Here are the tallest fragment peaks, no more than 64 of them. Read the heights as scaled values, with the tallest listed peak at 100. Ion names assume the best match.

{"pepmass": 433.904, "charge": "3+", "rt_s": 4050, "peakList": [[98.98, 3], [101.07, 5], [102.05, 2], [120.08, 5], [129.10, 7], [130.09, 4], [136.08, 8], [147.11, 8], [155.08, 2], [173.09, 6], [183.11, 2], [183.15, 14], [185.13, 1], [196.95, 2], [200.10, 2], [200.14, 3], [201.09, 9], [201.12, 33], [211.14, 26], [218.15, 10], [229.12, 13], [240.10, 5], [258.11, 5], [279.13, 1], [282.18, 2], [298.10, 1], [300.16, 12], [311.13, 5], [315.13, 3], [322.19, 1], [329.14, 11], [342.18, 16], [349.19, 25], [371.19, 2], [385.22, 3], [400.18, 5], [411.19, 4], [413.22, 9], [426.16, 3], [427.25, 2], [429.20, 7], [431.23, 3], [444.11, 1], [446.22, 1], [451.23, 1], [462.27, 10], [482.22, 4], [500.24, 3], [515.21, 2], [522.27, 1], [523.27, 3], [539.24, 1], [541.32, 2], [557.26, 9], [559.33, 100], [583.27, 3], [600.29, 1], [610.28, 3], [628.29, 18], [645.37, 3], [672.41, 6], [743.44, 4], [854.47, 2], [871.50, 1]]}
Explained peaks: 147.11 y1+ +K, 218.15 y2+ +A, 349.19 y3+ +M, 462.27 y4+ +L, 559.33 y5+ +P, 672.41 y6+ +L, 743.44 y7+ +A, 229.12 b2+ +DL, 300.16 b3+ +A, 429.20 b4+ +E, 557.26 b5+ +Q, 628.29 b6+ +A, 129.10 y1-H2O+, 130.09 y1-NH3+, 200.14 y2-H2O+, 854.47 y8-NH3+, 411.19 b4-H2O+, 539.24 b5-H2O+, 610.28 b6-H2O+, 201.12 a2+, 173.09 AE-CO internal, 183.15 LP-CO internal, 185.13 LA internal, 200.10 QA internal, 201.09 AE internal, 211.14 LP internal, 240.10 EQ-H2O internal, 258.11 EQ internal, 282.18 ALP internal, 311.13 AEQ-H2O internal, 329.14 AEQ internal, 342.18 PLM internal, 400.18 AEQA internal, 413.22 PLMA internal, 101.07 imm. Q, 102.05 imm. E
Sequence: DLAEQALPLMAK [almost certain, 99%]
Molecular formula: C57H98N14O18S
Calculated mass: 1298.6904 Da
Share of listed intensity explained: 85%
Bond coverage: 10 of 11
Protein's organism: Sordaria macrospora
Observed mass: 1298.690 Da

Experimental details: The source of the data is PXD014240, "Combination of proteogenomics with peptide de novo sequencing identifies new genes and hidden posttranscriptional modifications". The sample is from Sordaria macrospora. For digestion, trypsin was used.